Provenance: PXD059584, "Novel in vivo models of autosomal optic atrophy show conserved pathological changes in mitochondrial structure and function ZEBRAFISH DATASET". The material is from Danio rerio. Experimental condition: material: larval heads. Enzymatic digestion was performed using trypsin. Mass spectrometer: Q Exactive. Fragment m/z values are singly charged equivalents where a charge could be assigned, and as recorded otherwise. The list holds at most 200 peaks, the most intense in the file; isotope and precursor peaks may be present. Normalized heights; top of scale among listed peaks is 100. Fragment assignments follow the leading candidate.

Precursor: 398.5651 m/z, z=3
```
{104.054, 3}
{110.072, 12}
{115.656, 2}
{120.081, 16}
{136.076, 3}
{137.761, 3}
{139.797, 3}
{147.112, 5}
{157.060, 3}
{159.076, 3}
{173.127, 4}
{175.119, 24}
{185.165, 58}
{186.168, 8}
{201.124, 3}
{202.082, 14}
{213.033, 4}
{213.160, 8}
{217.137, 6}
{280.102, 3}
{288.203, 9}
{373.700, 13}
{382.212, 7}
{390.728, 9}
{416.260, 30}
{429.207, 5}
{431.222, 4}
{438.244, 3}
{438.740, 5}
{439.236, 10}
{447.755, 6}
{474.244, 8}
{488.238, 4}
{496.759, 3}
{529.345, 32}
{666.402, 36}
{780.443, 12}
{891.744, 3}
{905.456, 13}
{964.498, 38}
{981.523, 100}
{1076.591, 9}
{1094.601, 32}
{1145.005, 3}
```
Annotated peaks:
  981.523 y8
  185.165 a2
  964.498 y8-NH3
  666.402 y5
  529.345 y4
  1094.601 y9
  416.260 y3
  175.119 y1
  202.082 internal SN
  780.443 y6
  110.072 Imm-H
  439.236 y7-NH3++
  1076.591 y9-H2O
  288.203 y2
  390.728 y6++
  213.160 b2
  186.168 a2 M+1
  382.212 y6-NH3++
  447.755 y7++
  429.207 internal LSNN
  173.127 internal LS-CO
  201.124 internal LS
Possible sequences: {"VLSNNHLQIR": 0.99}
Formula: C51H88N18O15 | Calculated monoisotopic mass: 1192.6677 Da | Mass error: +4.9 ppm | Share of listed intensity explained: 80% | Bond coverage: 9 of 9 | From protein: Neural cell adhesion molecule 1a isoform X1 (ncam1a, A0AB32TEP5) | Residues: 165-174 | Organism: Danio rerio | Order not shown by the fragments: none